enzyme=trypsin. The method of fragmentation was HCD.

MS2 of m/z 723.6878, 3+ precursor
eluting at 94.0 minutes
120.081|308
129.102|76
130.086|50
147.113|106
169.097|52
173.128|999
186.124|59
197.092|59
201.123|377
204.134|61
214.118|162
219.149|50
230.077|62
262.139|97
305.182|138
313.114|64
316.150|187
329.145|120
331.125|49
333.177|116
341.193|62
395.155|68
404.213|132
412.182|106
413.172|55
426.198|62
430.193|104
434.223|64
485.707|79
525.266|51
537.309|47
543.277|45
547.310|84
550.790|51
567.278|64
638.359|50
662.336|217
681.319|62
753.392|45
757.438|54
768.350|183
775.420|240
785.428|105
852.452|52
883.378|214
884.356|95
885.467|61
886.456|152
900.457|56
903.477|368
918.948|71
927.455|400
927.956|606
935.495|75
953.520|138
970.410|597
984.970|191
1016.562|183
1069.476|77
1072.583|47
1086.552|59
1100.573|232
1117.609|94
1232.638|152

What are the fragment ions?
120.081: F immonium, 129.102: y1-18, 130.086: y1-17, 147.113: y1, 173.128: a2, 201.123: b2, 262.139: y2, 316.150: b3, 333.177: y3, 341.193: int. PSR, 404.213: y4, 485.707: y9^2, 550.790: b10^2, 567.278: y5, 638.359: int. PSRPVT, 681.319: y6, 753.392: b7, 768.350: y7, 852.452: b8, 883.378: y8, 918.948: b17^2, 927.455: y17^2, 927.956: y17^2 13C, 935.495: b9-18, 970.410: y9, 984.970: y18^2, 1069.476: y10, 1072.583: a10, 1100.573: b10

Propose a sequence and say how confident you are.
SLDPSRPVTFVSN[+0.9840]SNYAADK
Est. probability: 0.99

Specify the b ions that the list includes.
b2, b3, b7, b8, b10 and b17.

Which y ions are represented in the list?
y1, y2, y3, y4, y5, y6, y7, y8, y9, y10, y17 and y18.

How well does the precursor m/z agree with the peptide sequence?
Calculated m/z: 723.6868; error: +1.4 ppm.

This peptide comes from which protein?
Beta-glucuronidase (GUSB, P08236), residues 472 to 491.